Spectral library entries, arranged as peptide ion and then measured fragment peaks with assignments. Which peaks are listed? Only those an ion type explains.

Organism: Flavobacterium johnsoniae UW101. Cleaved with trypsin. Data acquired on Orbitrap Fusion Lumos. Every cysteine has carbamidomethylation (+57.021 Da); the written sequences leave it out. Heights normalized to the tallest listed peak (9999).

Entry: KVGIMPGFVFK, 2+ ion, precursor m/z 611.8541
{120.080, 5507} "immonium F",
{129.102, 9999} "y1-H2O",
{130.086, 3669} "y1-NH3",
{147.113, 3774} "y1",
{211.144, 1634} "b2-NH3",
{294.181, 2817} "y2",
{302.152, 1148} "internal-GIM",
{401.219, 1543} "internal-VGIM",
{548.284, 1512} "internal-PGFVF",
{694.393, 6699} "y6",
{825.432, 2447} "y7",
{830.459, 1334} "b8",
{929.527, 1582} "b9",
{995.538, 5551} "y9",
{1094.612, 1899} "y10"
Confidence: 99%